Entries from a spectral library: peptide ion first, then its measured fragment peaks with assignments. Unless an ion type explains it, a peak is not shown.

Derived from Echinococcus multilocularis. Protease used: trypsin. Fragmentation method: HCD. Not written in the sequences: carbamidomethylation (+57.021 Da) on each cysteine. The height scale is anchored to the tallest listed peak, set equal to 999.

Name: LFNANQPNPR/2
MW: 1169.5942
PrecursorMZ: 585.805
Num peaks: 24
84.045 47 imm Q-NH3
86.097 771 imm L/I
87.056 131 imm N
120.081 999 imm F
158.092 90 y1-NH3
175.119 164 y1
186.087 113 NA internal
212.102 94 PN internal
233.165 824 a2
255.145 147 y2-NH3
261.160 278 b2
262.119 128 FN internal
272.172 264 y2
375.204 138 b3
466.239 79 y4-NH3
483.267 853 y4
529.256 62 y9++
594.302 87 y5-NH3
611.325 138 y5
725.367 396 y6
796.408 309 y7
893.418 153 y8-NH3
910.448 777 y8
1057.507 47 y9
Reliability: 0.99

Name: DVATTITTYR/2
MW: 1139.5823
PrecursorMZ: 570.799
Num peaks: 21
86.097 793 imm L/I
88.040 91 a1
136.076 168 imm Y
155.081 52 AT-H2O internal
158.092 53 y1-NH3
173.093 87 AT internal
175.119 250 y1
187.108 999 a2
187.144 179 TI-CO internal
197.128 56 TI-H2O internal
215.103 534 b2
215.139 78 TI internal
286.140 128 b3
321.155 47 y2-NH3
439.229 54 y3
540.278 309 y4
653.361 205 y5
754.408 286 y6
855.457 221 y7
908.479 61 y8-H2O
926.493 341 y8
Reliability: 0.99